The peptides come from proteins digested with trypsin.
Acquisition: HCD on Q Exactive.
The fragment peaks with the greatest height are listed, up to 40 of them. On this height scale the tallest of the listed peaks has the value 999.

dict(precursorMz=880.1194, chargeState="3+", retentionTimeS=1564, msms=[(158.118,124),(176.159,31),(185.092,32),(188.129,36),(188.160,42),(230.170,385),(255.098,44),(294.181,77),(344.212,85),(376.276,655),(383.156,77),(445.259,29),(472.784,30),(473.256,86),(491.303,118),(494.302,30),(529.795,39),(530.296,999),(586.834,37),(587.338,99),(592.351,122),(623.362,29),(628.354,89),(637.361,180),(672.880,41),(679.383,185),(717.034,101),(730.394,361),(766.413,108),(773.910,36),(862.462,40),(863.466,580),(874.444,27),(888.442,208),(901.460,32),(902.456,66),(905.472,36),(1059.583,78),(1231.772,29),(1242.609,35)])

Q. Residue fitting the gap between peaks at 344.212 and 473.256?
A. The spacing of 129.044 matches glutamate (E), whose residue mass is 129.043.

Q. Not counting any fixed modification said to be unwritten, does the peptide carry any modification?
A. Yes, as follows: a TMT 6/10/11-plex tag on the N-terminus, a TMT 6/10/11-plex tag on K3 and a TMT 6/10/11-plex tag on K18.

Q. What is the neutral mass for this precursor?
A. Neutral mass = 3 × (m/z − 1.00728) = 2637.336 Da.

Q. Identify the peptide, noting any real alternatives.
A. (+229.16)-NEK(+229.16)NDITADSNDPSSTDK(+229.16)
Confidence in the match: 99%

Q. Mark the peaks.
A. 185.092 = internal-PS | 230.170 = tag ion | 344.212 = b1 | 376.276 = y1 | 445.259 = a2 | 472.784 = b4²⁺ | 473.256 = b2 | 491.303 = y2 | 530.296 = b5²⁺ | 586.834 = b6²⁺ | 587.338 = internal-K(+229.16)ND | 592.351 = y3 | 628.354 = b7-H2O²⁺ | 637.361 = b7²⁺ | 672.880 = b8²⁺ | 679.383 = y4 | 730.394 = b9²⁺ | 766.413 = y5 | 773.910 = b10²⁺ | 863.466 = y6 | 874.444 = p-NH3³⁺ | 888.442 = b12²⁺ | 1059.583 = b5

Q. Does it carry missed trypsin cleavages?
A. 1, on the C-terminal side of K3.

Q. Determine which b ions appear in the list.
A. b1, b2, b4, b5, b6, b7, b8, b9, b10 and b12.

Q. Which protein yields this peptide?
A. MKIAA3013 protein (Scaf11, Q6ZPE9), residues 1050 to 1067.

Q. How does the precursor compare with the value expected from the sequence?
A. The theoretical value, m/z 880.1185, yields a relative error of +1.0 ppm.